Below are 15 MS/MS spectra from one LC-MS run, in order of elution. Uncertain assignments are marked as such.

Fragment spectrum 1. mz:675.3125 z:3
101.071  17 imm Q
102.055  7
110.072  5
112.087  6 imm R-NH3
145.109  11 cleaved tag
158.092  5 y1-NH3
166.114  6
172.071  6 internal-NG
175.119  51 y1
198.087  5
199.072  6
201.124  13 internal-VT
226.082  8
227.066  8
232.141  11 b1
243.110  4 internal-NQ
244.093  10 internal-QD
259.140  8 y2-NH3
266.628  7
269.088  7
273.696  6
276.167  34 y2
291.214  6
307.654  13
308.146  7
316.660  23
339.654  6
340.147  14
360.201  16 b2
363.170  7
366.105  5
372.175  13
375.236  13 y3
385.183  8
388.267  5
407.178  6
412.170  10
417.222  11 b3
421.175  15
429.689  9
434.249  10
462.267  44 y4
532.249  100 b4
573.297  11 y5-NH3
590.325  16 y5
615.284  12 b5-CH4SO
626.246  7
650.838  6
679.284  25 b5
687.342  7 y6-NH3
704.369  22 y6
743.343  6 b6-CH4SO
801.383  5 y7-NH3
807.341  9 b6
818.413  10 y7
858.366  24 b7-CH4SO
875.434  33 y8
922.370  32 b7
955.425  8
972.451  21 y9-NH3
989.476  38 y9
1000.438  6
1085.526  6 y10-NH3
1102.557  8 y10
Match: [iTRAQ4plex]-SQGDM[Oxidation]QDLNGNNQSVTR
Confidence in the match: 99%
Calculated mass: 2022.9147 Da; Mass error: +0.5 ppm; Organism: Mus musculus

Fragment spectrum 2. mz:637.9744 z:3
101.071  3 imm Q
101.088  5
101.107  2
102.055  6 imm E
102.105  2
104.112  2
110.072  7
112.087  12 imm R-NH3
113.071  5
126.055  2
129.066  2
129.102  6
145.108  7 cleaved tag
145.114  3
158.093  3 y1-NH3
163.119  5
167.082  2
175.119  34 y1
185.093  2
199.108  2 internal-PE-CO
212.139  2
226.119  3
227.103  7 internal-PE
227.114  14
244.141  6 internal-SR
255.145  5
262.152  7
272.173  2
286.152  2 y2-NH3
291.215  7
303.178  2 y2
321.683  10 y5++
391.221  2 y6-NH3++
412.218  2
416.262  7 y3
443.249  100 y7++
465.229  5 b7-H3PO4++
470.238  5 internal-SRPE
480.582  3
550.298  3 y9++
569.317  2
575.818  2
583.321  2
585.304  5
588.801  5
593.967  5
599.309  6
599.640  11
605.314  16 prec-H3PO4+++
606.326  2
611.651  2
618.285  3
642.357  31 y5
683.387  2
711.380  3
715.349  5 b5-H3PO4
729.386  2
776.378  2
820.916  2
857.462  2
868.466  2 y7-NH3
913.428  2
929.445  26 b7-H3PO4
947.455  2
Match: [iTRAQ4plex]-T[Phospho]ESRDVDSRPEIQR
Confidence in the match: 70%
Lower-ranked matches: [iTRAQ4plex]-TES[Phospho]RDVDSRPEIQR (30%)
The peaks do not settle the modification site.
Organism: Mus musculus

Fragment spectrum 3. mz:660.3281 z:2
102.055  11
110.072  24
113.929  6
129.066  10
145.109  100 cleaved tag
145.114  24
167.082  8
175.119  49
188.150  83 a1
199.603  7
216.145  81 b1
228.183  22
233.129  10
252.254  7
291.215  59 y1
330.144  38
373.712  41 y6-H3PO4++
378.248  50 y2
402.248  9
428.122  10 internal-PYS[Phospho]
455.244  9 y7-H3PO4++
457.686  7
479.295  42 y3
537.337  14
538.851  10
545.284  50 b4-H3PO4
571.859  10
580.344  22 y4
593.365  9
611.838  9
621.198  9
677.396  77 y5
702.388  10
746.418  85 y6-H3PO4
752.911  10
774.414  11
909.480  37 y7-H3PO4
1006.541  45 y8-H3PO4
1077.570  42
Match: [iTRAQ4plex]-APYS[Phospho]PTTSK[iTRAQ4plex]
Confidence in the match: 99%
Calculated mass: 1318.6414 Da; Mass error: +0.2 ppm; Organism: Mus musculus

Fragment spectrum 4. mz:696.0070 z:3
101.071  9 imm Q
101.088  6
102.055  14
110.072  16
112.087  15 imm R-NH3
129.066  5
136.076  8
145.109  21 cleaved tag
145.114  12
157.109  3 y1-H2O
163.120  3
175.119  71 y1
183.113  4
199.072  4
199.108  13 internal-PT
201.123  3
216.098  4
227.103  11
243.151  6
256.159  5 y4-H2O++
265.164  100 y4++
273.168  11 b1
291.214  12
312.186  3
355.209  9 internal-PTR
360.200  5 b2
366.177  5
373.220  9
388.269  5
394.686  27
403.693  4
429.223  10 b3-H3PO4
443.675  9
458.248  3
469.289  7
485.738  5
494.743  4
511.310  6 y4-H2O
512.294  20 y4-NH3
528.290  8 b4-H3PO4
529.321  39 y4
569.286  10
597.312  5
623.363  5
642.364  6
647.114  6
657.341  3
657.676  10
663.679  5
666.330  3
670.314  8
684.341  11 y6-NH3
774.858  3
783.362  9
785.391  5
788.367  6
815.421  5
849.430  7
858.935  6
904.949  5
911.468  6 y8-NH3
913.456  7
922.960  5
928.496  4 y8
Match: [iTRAQ4plex]-QSS[Phospho]VSSTASVNLGDPTRR
Confidence in the match: 45%
Lower-ranked matches: [iTRAQ4plex]-QSSVS[Phospho]STASVNLGDPTRR (20%); [iTRAQ4plex]-QSSVSS[Phospho]TASVNLGDPTRR (10%); something unlisted (25%)
The peaks do not settle the modification site.

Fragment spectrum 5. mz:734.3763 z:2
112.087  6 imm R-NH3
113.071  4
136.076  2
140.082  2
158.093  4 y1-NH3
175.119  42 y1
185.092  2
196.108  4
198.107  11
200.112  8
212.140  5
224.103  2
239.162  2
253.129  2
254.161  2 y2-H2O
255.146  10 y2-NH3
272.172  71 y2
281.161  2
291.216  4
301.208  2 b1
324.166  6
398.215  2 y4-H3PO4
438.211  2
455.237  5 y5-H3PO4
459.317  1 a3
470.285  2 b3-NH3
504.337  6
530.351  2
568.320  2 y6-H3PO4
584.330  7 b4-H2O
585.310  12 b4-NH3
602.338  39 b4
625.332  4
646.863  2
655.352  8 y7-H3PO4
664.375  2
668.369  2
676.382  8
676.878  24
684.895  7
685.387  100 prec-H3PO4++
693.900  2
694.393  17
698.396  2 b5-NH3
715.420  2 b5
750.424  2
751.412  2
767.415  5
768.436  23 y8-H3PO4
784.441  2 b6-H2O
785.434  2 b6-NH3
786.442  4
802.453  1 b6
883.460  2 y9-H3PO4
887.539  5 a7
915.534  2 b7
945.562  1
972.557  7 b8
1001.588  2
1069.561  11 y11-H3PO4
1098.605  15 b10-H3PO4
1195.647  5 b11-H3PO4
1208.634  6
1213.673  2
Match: [iTRAQ4plex]-RSVDISLGGS[Phospho]PR
Confidence in the match: 99%
Calculated mass: 1466.7364 Da; Mass error: +1.1 ppm; Organism: Mus musculus

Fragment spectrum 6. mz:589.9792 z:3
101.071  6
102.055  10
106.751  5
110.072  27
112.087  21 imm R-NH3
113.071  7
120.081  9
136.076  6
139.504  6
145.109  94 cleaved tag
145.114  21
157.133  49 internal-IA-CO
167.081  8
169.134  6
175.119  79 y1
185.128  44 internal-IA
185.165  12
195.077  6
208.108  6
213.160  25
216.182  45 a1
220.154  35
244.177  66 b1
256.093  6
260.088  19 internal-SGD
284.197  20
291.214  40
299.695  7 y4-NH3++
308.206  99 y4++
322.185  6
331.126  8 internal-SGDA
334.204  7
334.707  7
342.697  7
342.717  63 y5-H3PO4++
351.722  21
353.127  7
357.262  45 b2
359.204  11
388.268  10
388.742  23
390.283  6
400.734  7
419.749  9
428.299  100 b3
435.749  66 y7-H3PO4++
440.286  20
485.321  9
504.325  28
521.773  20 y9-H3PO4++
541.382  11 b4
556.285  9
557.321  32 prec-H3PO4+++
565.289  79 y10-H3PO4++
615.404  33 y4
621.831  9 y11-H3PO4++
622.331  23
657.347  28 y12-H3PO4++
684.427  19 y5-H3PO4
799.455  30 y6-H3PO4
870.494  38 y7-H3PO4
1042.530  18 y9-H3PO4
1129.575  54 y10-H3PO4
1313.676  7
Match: [iTRAQ4plex]-VIAISGDADS[Phospho]PAK[iTRAQ4plex]R
Confidence in the match: 99%
Calculated mass: 1766.9171 Da; Mass error: -0.8 ppm; Organism: Mus musculus

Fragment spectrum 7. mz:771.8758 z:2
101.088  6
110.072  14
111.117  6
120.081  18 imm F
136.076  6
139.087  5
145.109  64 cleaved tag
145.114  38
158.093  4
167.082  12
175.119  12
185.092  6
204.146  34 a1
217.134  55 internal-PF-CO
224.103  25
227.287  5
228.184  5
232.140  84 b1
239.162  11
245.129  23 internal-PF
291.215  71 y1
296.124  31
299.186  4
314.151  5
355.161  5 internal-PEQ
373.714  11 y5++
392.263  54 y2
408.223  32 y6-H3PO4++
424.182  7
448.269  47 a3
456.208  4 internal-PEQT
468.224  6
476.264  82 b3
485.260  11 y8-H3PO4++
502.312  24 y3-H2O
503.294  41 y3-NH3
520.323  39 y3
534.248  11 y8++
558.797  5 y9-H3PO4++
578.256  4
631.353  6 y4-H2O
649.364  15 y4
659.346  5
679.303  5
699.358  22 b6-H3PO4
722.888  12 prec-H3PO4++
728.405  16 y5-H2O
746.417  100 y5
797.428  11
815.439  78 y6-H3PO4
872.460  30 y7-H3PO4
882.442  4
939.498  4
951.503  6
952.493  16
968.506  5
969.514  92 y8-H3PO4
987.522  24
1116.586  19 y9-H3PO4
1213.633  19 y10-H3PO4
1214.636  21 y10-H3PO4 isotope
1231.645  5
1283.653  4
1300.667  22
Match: [iTRAQ4plex]-SPFPGS[Phospho]PEQTK[iTRAQ4plex]
Confidence in the match: 99%
Calculated mass: 1541.7371 Da; Mass error: -0.0 ppm; Organism: Mus musculus

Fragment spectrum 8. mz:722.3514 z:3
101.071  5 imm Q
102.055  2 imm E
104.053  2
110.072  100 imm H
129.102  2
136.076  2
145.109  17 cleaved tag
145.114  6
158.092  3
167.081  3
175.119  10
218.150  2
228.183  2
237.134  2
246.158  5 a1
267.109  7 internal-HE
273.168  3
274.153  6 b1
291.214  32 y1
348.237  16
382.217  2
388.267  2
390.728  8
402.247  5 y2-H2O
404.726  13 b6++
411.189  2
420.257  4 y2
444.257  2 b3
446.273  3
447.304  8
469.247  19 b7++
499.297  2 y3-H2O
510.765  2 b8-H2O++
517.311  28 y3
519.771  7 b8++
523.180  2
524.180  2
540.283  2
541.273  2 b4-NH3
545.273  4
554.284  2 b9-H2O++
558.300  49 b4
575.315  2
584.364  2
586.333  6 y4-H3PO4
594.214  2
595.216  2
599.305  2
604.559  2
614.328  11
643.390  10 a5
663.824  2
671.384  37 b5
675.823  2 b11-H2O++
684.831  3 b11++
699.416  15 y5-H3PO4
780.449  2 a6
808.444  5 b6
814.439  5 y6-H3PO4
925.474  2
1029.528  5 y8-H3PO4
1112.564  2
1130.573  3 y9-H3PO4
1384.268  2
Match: [iTRAQ4plex]-ELGNIHETSQDLS[Phospho]PEK[iTRAQ4plex]
Confidence in the match: 99%
Calculated mass: 2164.0293 Da; Mass error: +1.4 ppm; Organism: Mus musculus

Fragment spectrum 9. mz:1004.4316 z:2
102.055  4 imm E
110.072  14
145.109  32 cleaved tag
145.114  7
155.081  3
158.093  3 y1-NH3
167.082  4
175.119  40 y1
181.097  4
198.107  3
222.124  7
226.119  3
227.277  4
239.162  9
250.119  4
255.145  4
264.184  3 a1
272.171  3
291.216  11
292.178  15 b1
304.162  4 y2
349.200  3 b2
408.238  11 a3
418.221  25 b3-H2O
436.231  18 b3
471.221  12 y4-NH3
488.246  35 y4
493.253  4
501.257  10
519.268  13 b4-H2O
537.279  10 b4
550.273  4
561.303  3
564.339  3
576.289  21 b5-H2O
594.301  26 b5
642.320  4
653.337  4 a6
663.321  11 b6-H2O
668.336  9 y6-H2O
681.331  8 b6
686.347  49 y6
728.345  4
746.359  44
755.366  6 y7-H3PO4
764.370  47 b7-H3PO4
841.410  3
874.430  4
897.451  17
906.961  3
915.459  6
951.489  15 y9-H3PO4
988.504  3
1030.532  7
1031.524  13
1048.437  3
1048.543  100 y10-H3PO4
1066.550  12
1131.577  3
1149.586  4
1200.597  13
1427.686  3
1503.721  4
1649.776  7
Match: [iTRAQ4plex]-FGSTGST[Phospho]PPVS[Phospho]PTPSER
Confidence in the match: 85%
Lower-ranked matches: [iTRAQ4plex]-FGSTGS[Phospho]TPPVS[Phospho]PTPSER (15%)
The peaks do not settle the modification site.
Calculated mass: 2006.8510 Da; Mass error: -1.1 ppm; Organism: Mus musculus

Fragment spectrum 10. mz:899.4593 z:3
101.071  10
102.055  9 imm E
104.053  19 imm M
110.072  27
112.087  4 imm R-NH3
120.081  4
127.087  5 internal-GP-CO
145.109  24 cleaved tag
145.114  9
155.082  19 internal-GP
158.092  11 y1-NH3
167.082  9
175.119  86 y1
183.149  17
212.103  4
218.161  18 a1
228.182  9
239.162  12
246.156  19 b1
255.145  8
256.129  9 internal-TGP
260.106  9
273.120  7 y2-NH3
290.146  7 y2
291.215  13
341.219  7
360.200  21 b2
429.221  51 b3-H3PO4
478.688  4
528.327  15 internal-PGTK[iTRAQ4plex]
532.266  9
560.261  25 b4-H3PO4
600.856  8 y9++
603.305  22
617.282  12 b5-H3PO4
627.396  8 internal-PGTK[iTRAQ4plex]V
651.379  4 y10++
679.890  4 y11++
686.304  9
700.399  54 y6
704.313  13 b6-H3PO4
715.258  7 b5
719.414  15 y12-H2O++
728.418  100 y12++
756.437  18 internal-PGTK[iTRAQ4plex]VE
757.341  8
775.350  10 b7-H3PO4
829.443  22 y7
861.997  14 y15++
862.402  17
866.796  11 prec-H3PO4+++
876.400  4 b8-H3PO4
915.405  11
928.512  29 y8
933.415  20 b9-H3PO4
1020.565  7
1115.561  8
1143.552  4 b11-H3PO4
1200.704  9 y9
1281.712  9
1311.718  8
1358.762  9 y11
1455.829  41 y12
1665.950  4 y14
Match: [iTRAQ4plex]-TNS[Phospho]MGSATGPLPGTK[iTRAQ4plex]VEPTLVDR
Confidence in the match: 99%
Calculated mass: 2695.3496 Da; Mass error: +2.4 ppm

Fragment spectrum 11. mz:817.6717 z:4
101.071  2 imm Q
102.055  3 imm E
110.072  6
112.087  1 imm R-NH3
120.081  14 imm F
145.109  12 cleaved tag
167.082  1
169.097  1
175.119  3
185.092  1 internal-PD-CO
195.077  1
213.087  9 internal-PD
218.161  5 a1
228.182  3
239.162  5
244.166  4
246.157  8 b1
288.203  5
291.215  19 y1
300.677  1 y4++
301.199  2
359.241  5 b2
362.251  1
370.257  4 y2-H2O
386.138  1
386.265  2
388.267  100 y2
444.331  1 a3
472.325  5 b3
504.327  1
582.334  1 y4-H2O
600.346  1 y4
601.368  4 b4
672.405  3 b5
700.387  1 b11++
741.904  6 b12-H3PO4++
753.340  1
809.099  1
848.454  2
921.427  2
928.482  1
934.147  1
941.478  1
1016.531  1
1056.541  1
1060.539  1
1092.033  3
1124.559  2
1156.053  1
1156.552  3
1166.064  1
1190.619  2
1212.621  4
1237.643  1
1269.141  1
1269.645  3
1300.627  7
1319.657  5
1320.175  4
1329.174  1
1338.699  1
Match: [iTRAQ4plex]-TLLEAENSRLQT[Phospho]PGRSSQASLGFPDPK[iTRAQ4plex]
Confidence in the match: 75%
Lower-ranked matches: something unlisted (25%)

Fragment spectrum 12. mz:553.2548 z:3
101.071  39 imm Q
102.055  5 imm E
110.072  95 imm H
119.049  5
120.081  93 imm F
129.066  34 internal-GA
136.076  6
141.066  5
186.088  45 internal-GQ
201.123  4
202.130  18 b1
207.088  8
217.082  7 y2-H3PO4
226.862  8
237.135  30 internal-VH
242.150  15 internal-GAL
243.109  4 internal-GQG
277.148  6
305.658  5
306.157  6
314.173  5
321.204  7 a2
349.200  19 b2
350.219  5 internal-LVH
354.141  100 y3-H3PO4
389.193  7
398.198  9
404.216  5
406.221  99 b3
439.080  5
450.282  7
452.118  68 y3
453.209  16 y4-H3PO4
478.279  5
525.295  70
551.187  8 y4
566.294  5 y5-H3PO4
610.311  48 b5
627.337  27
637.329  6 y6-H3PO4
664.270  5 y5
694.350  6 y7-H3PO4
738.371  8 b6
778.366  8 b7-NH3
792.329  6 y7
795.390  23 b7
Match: [iTRAQ4plex]-GFGFGQGAGALVHS[Phospho]E
Confidence in the match: 99%
Calculated mass: 1656.7419 Da; Mass error: +0.4 ppm; Organism: Mus musculus

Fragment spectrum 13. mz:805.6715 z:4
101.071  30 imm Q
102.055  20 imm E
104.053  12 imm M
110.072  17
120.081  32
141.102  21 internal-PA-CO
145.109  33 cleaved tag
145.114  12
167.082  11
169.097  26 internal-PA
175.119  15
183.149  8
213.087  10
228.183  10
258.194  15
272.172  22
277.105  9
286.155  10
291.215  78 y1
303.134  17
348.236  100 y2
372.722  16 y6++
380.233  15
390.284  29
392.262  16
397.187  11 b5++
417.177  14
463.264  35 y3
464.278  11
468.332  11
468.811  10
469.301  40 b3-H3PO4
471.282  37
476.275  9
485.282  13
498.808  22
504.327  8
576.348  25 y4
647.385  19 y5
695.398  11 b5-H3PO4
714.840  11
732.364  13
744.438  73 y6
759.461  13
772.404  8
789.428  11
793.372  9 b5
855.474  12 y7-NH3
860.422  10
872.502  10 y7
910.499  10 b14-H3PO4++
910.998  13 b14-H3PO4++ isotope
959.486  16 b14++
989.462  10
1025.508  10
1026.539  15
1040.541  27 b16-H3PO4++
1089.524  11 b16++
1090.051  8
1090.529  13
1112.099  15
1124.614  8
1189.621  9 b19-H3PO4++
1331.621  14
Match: [iTRAQ4plex]-RVS[Phospho]PEPELQLRPYQMEVAQPALDGK[iTRAQ4plex]
Confidence in the match: 90%
Calculated mass: 3218.6403 Da; Mass error: +5.2 ppm; Organism: Mus musculus

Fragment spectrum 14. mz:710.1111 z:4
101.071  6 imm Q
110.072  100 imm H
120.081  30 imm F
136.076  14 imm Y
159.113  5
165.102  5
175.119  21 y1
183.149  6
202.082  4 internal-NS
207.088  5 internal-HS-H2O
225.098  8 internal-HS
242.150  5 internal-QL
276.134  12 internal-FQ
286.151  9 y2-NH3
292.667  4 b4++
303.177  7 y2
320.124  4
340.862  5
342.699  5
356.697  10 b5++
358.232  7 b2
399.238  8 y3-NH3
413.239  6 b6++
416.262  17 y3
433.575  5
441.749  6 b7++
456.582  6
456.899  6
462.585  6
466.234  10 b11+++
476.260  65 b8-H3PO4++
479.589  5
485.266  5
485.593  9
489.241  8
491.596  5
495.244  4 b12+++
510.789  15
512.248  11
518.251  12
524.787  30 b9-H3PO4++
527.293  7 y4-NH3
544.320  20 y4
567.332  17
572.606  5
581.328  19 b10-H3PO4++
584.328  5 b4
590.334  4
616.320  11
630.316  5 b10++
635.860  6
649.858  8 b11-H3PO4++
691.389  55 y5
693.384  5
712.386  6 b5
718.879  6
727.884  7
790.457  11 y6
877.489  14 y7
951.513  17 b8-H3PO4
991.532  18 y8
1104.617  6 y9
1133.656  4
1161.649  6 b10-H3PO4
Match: [iTRAQ4plex]-GRPEQLGS[Phospho]PLHSSYLNSVFQLQR
Confidence in the match: 99%
Calculated mass: 2836.4143 Da; Mass error: +0.3 ppm; Organism: Mus musculus

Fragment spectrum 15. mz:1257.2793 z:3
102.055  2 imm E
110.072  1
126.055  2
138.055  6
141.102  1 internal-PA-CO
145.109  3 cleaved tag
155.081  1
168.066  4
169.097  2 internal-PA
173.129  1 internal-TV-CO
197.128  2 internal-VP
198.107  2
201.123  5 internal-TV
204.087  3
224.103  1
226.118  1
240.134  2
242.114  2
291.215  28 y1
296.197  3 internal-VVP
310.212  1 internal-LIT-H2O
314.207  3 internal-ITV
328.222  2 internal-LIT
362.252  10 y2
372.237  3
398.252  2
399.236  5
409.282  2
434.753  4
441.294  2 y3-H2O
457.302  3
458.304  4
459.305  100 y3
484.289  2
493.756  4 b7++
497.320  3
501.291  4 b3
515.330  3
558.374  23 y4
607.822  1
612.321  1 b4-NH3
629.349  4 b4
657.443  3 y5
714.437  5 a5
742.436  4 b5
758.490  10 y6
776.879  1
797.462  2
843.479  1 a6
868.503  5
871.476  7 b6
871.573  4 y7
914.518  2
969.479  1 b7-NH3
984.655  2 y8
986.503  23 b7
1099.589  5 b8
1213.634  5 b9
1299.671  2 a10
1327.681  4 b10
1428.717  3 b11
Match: [iTRAQ4plex]-RAEQIEDINNTGTESASEEGDDS[Phospho]LLITVVPAK[iTRAQ4plex]
Confidence in the match: 55%
Lower-ranked matches: [iTRAQ4plex]-RAEQIEDINNTGTESAS[Phospho]EEGDDSLLITVVPAK[iTRAQ4plex] (20%); [iTRAQ4plex]-RAEQIEDINNTGTES[Phospho]ASEEGDDSLLITVVPAK[iTRAQ4plex] (15%); [iTRAQ4plex]-RAEQIEDINNTGT[Phospho]ESASEEGDDSLLITVVPAK[iTRAQ4plex] (5%)
The peaks do not settle the modification site.
Organism: Mus musculus

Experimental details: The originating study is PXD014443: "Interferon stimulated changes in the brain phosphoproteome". Biological source: Mus musculus. Conditions of this sample: material: primary astrocytes; extract: singly phosphorylated peptides; fraction: 2. Protein cleavage by trypsin. The mass spectrometer used for acquisition was Q Exactive.